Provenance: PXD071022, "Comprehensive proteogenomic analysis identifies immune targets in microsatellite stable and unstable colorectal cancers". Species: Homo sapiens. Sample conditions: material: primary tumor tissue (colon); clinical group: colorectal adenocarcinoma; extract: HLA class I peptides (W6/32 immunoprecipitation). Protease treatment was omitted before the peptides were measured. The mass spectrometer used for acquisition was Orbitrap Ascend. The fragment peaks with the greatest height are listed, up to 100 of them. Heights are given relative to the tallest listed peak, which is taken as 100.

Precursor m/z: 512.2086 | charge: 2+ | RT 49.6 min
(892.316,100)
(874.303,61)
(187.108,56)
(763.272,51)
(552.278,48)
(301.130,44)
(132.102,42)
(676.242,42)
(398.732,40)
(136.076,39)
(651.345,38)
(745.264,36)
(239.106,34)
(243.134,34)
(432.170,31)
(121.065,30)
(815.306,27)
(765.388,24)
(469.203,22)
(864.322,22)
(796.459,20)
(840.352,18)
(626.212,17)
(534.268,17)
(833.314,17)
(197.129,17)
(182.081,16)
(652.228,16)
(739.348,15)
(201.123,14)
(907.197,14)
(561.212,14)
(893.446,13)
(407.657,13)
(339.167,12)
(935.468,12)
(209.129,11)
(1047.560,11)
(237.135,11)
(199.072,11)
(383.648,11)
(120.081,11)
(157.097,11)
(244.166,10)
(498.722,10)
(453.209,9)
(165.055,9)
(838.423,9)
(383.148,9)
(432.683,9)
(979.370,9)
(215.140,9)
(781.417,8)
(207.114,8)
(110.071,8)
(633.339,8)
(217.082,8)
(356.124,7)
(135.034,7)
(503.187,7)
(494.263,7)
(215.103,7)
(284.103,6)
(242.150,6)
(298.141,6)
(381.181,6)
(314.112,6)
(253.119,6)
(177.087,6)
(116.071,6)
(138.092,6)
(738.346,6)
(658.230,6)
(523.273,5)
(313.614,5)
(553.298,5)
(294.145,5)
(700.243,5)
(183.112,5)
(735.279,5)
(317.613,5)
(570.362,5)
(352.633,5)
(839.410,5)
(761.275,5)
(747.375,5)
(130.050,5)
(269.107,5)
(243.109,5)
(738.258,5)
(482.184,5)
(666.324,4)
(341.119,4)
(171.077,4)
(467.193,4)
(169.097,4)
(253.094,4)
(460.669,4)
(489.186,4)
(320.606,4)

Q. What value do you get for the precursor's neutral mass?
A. (m/z − 1.00728) × 2 = 1022.403 Da.

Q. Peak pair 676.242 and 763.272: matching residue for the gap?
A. Delta = 87.030; match: serine (S) (residue mass 87.032).

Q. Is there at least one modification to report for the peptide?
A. No, none.

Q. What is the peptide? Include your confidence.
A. YHMEDSEI (near certain)

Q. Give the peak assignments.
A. y1+ = 132.102; b2+ = 301.130; b3+ = 432.170; b4+ = 561.212; b5+ = 676.242; b6+ = 763.272; b7+ = 892.316; y2-H2O+ = 243.134; b5-H2O+ = 658.230; b6-H2O+ = 745.264; b7-H2O+ = 874.303; a6+ = 735.279; a7+ = 864.322; imm H = 110.071; imm Y = 136.076

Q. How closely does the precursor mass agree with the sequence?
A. From the calculated m/z, 512.2080, an error of +1.1 ppm follows.